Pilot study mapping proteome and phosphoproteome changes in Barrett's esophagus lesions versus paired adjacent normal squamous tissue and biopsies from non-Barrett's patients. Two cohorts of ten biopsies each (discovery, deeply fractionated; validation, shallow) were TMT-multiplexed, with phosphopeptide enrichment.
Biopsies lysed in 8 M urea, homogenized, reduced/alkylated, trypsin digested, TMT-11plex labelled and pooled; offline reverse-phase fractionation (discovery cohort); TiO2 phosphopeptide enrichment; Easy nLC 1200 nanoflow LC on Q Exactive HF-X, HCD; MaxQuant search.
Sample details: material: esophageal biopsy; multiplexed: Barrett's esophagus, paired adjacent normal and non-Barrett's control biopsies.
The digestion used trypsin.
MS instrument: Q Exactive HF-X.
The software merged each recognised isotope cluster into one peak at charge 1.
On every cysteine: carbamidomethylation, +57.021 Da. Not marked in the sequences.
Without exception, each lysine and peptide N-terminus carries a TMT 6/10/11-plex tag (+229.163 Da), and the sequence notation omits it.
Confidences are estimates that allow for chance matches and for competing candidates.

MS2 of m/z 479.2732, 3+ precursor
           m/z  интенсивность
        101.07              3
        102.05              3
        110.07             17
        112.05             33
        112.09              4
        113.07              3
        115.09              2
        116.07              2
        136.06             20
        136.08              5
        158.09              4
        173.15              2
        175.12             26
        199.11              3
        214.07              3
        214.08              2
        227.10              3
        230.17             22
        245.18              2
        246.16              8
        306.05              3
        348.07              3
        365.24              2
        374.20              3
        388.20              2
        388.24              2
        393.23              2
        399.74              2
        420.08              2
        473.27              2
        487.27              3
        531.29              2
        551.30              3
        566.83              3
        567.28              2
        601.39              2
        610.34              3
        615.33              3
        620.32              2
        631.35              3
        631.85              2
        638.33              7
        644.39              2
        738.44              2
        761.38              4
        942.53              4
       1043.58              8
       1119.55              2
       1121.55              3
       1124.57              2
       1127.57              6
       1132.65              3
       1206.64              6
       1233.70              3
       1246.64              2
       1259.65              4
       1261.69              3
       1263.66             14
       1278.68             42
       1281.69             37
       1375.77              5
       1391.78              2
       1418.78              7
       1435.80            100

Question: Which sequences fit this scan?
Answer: YTGSHKER
Chance of being right: 0.99

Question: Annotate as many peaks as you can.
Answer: 175.12: y1 | 399.74: y4++ | 942.53: y6 | 1043.58: y7 | 393.23: b1 | 551.30: b3 | 638.33: b4 | 388.20: b5++ | 1132.65: b6 | 566.83: b6++ | 1261.69: b7 | 631.35: b7++ | 158.09: y1-NH3 | 644.39: y3-NH3 | 620.32: b4-H2O | 365.24: a1 | 610.34: a4 | 1233.70: a7 | 473.27: precursor-H2O+++ | 1435.80: precursor | 102.05: immonium E | 110.07: immonium H | 112.09: immonium R-NH3 | 136.08: immonium Y | 230.17: whole tag

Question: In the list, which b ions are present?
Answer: b1, b3, b4, b5, b6 and b7.

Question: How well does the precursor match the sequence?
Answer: The error is -0.5 ppm, given a calculated m/z of 479.2734.